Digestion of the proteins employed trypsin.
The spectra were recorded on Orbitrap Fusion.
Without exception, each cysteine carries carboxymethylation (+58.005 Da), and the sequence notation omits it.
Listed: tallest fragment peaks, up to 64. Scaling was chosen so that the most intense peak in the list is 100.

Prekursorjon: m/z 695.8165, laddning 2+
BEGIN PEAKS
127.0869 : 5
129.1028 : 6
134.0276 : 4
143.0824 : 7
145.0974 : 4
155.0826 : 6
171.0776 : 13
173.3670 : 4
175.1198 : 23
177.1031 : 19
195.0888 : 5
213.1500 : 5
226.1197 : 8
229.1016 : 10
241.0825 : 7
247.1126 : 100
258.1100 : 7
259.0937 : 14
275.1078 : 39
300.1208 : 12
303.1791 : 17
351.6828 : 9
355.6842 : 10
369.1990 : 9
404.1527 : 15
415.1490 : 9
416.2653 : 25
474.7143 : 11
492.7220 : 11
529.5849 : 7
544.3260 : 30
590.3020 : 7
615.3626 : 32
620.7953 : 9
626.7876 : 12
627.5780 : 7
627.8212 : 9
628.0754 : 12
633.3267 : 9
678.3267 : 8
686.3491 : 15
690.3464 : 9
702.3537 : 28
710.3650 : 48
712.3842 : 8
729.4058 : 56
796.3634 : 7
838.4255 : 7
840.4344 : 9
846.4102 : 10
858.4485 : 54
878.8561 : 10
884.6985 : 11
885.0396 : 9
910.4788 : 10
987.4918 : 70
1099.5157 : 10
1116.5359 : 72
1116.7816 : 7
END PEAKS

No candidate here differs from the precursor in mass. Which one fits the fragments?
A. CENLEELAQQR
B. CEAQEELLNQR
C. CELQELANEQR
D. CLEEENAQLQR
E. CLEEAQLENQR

Answer: D

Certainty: very high, 99%
Annotated peaks:
* 134.0276 = a_1
* 175.1198 = y_1
* 241.0825 = int. EE-H2O
* 247.1126 = a_2
* 259.0937 = int. EE
* 275.1078 = b_2
* 303.1791 = y_2
* 404.1527 = b_3
* 416.2653 = y_3
* 544.3260 = y_4
* 615.3626 = y_5
* 712.3842 = y_6-NH3
* 729.4058 = y_6
* 840.4344 = y_7-H2O
* 858.4485 = y_7
* 987.4918 = y_8
* 1099.5157 = y_9-NH3
* 1116.5359 = y_9